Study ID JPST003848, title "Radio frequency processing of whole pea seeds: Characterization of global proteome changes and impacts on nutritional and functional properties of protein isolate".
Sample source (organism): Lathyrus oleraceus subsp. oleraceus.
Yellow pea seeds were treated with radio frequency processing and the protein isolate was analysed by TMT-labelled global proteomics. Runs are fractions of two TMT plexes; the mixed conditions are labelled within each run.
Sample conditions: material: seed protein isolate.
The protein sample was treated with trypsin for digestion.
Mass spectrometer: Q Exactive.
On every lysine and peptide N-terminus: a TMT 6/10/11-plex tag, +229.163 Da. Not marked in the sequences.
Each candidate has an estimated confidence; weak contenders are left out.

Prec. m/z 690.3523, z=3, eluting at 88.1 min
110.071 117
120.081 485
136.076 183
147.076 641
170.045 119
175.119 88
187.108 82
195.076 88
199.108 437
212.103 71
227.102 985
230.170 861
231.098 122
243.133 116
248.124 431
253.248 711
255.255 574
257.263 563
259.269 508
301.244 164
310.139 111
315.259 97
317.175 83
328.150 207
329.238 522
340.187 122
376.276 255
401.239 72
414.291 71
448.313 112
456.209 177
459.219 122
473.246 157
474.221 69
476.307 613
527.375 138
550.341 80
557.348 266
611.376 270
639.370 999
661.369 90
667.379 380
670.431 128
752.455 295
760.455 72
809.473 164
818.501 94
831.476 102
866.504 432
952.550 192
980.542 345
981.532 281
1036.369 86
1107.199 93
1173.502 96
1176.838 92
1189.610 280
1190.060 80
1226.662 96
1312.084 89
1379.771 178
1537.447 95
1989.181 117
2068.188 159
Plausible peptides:
* VFYLGGNPEIEFPETQ (99%)
Monoisotopic mass: 2068.0356 Da | Precursor mass error: -0.3 ppm | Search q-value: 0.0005 | Peptide ends: one end was not made by the enzyme | Order not fixed by the main ion series: P8-F12, P13-E14
Assigned peaks:
  639.37 b3
  230.17 whole tag
  147.08 y1
  476.31 b2
  329.24 b1
  120.08 immonium F
  866.50 b6
  248.12 y2
  980.54 b7
  752.46 b4
  1189.61 b9-NH3
  611.38 a3
  328.15 int. PET
  952.55 a7
  136.08 immonium Y
  456.21 y4-H2O
  301.24 a1
  809.47 b5
  340.19 int. PEI
  231.10 y2-NH3
  448.31 a2
  310.14 int. PET-H2O
  474.22 y4